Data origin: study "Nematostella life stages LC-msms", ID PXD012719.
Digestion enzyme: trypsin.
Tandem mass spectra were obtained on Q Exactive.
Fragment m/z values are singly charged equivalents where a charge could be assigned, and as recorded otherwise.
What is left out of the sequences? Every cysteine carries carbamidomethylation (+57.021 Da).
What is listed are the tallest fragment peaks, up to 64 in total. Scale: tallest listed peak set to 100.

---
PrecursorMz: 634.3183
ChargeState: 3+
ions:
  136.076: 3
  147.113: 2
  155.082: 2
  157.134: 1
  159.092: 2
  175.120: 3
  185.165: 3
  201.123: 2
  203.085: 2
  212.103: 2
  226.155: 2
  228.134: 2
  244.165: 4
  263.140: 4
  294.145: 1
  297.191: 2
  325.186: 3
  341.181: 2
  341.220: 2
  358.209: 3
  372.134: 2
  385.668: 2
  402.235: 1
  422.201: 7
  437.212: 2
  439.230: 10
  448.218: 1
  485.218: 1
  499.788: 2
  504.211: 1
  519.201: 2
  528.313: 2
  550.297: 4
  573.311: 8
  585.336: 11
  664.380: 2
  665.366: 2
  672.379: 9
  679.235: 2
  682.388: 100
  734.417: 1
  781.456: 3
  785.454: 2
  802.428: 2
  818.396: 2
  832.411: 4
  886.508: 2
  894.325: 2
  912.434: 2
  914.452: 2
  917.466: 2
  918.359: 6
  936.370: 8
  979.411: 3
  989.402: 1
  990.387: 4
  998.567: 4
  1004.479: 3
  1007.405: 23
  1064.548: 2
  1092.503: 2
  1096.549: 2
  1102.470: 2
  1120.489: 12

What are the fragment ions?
[(147.113, "y1"), (244.165, "y2"), (358.209, "y3"), (528.313, "y5"), (585.336, "y6"), (682.388, "y7"), (781.456, "y8"), (325.186, "b3"), (485.218, "b4"), (936.370, "b8"), (1007.405, "b9"), (1120.489, "b10"), (226.155, "y2-H2O"), (341.181, "y3-NH3"), (665.366, "y7-NH3"), (918.359, "b8-H2O"), (989.402, "b9-H2O"), (990.387, "b9-NH3"), (1102.470, "b10-H2O"), (297.191, "a3"), (979.411, "a9"), (1092.503, "a10"), (155.082, "int. PG"), (212.103, "int. PN"), (228.134, "int. LN"), (341.220, "int. GALV"), (372.134, "int. PNC"), (439.230, "int. PGGLN"), (519.201, "int. PNCF"), (679.235, "int. PNCFC")]

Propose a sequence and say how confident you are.
LPNCFCSGALVPGGLNPK
Confidence: 99%

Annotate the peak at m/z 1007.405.
m/z 1007.405 is identified as b9, representing the first 9 residues (LPNCFCSGA), charge 1+.